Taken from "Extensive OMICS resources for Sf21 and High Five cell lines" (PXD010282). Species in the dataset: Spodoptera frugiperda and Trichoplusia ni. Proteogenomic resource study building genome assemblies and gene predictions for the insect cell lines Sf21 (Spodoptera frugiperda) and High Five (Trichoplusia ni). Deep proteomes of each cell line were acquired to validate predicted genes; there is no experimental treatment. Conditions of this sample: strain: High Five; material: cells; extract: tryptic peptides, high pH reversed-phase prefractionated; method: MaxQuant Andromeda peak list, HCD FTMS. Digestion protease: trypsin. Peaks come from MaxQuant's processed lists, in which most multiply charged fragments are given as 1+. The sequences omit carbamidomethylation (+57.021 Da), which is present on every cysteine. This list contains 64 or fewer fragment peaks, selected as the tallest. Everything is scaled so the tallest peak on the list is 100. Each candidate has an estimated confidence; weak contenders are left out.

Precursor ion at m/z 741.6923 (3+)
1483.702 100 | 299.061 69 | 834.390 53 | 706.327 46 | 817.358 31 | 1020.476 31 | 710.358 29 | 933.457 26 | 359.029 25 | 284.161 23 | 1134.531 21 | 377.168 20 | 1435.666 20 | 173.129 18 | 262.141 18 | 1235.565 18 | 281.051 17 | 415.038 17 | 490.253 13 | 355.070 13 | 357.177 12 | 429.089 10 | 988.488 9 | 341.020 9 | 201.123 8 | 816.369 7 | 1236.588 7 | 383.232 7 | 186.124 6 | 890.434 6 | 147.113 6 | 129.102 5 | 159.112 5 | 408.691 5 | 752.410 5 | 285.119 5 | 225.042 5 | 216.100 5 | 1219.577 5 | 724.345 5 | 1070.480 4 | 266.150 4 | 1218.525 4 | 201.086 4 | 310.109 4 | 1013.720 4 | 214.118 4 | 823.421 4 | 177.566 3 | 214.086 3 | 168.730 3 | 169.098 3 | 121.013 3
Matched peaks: 129.102: y(1)-18; 147.113: y(1); 173.129: a(2); 201.086: internal AE; 201.123: b(2); 216.100: internal TN; 262.141: y(2); 284.161: b(3)-18; 377.168: y(3); 383.232: b(4)-18; 408.691: y(7)-18^2; 490.253: y(4); 706.327: y(6); 816.369: y(7)-18; 817.358: y(7)-17; 834.390: y(7); 933.457: y(8); 988.488: b(11); 1020.476: y(9); 1134.531: y(10); 1235.565: y(11); 1435.666: y(13)
Hits:
1) LSTVSGGSVAETNSVQSELDDK [85%]
2) LSTVSGGSVAETNSVQSEIDDK [15%]
These differ only by I and L, which have the same mass.
Chemical formula: C90H151N25O40
Mass error: +0.0 ppm
Matched intensity: 50%
Bonds covered: 12 of 21
Measured neutral mass: 2222.055 Da
Stretches of unproven order: L1-S2, T3-V9, A10-E11, S17-E18